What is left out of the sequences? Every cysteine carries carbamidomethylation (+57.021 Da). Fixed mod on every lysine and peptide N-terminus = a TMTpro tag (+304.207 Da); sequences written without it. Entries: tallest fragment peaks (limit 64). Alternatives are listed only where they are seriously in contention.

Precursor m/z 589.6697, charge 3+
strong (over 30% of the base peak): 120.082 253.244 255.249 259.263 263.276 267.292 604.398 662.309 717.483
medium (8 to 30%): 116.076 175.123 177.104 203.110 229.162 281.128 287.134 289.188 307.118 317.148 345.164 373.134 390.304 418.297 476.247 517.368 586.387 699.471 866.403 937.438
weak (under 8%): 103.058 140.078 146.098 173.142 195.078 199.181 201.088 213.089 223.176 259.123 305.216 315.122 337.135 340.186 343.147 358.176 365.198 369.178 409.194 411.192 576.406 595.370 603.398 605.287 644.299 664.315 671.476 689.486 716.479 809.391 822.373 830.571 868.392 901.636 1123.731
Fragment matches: 476.247 y4, 605.287 y5, 662.309 y6, 809.391 y7, 866.403 y8, 937.438 y9, 418.297 b1, 517.368 b2, 604.398 b3, 717.483 b4, 830.571 b5, 287.134 y2-NH3, 358.176 y3-NH3, 644.299 y6-H2O, 586.387 b3-H2O, 699.471 b4-H2O, 390.304 a1, 576.406 a3, 689.486 a4, 201.088 int(AE), 120.082 Imm-F, 305.216 tag ion
Assignment: IVSLLAGFGETAER [99%]
Modified residues: only the fixed ones
Formula: C73[13C]7H132N18[15N]2O24
Bond coverage: 10 of 13
Observed mass: 1765.987 Da

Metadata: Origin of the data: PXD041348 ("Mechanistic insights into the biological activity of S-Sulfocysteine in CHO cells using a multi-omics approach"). The biological material was derived from Cricetulus griseus. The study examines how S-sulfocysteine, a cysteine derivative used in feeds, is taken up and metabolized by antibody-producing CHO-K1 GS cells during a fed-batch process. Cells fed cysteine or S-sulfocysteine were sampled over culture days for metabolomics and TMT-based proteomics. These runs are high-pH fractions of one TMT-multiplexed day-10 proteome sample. Sample details: run type: fraction series; strain: CHO-K1 GS; material: cells; extract: tryptic peptides, high pH reversed-phase fraction; fraction: fraction 4. enzyme=trypsin. Spectra from timsTOF Pro.